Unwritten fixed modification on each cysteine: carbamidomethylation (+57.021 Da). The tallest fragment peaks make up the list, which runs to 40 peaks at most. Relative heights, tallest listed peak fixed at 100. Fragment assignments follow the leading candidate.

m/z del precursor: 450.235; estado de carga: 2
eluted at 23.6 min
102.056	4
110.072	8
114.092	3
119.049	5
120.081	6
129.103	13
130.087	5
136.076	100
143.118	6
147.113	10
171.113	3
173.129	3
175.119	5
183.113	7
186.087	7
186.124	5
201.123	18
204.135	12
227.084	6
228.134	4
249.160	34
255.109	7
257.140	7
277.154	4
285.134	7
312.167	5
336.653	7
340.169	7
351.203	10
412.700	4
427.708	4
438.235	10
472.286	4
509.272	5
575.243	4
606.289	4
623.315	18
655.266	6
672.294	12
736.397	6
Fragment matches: 136.076 immonium Y, 249.160 a2, 623.315 y6, 129.103 y1-H2O, 204.135 y2, 438.235 y4, 351.203 y3, 147.113 y1, 186.087 int NA, 120.081 immonium F, 736.397 y7, 130.087 y1-NH3, 509.272 y5, 186.124 y2-H2O, 277.154 b2, 606.289 y6-NH3, 228.134 int LN
Sequence: YLNASFGK (confident)
Modified residues: none
Molecular formula: C42H62N10O12
Calculated monoisotopic mass: 898.4549 Da
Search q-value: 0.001
Residues the ladder does not order: none

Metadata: Peptides were generated by digestion with trypsin. Measured on Q Exactive HF (HCD).